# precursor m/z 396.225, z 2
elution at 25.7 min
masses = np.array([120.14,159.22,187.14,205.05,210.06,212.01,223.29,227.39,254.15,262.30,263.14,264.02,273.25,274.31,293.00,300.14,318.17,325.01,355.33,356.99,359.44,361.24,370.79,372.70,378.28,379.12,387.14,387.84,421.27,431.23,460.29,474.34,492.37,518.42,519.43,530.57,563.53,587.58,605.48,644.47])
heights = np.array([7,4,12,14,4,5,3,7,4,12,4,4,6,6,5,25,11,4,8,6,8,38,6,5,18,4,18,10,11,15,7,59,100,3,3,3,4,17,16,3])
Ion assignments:
274.31 → y2 +VR
421.27 → y3 +F
492.37 → y4 +A
605.48 → y5 +I
187.14 → b2 +DA
300.14 → b3 +I
518.42 → b5 +AF
159.22 → a2
387.14 → precursor-H2O^2
120.14 → imm(F)
Shortlist:
* DAIAFVR: 90%
Formula: C36H58N10O10; Cleavages seen: 4 of 6; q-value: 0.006; Measured neutral mass: 790.435 Da

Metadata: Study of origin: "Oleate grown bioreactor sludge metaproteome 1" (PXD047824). The sample: organism: bioreactor sludge microbial community; material: anaerobic bioreactor sludge; treatment: oleate (C18:1); medium: oleate; extract: SDS-PAGE gel fraction, trypsin digest; method: nanoLC-MS/MS, LTQ-Orbitrap. The proteins had been digested by trypsin. MS/MS fragmentation: CID. Expect fragment mass errors of up to 0.5 m/z.